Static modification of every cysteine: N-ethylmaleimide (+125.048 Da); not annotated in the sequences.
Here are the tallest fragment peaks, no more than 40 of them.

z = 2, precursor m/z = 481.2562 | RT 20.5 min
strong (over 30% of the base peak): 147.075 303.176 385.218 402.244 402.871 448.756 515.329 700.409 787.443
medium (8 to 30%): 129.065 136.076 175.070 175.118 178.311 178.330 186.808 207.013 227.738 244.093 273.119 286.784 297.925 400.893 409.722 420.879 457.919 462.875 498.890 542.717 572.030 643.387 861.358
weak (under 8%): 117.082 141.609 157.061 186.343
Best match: SSSGQLVGAR
Posterior probability: 99%
Other candidates: -
PTMs: none; Elemental formula: C38H68N14O15; Error: -1.0 ppm; Share of listed intensity explained: 58%; Bonds covered: 7 of 9; Observed mass: 960.498 Da; Stretches of unproven order: G8-A9
Fragment annotation: [(175.118, "y1"), (303.176, "y3"), (402.244, "y4"), (515.329, "y5"), (643.387, "y6"), (700.409, "y7"), (787.443, "y8"), (175.070, "b2"), (385.218, "y4-NH3"), (157.061, "b2-H2O"), (244.093, "b3-H2O"), (147.075, "a2"), (129.065, "internal GA"), (273.119, "internal SGQ")]

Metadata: The study's record names Yarrowia lipolytica and Rhodotorula toruloides. Sample conditions: strain: IFO0880; material: cells; method: label-free data-dependent acquisition, Orbitrap Fusion Lumos. Protein digestion was performed with trypsin. The spectra were recorded with HCD fragmentation.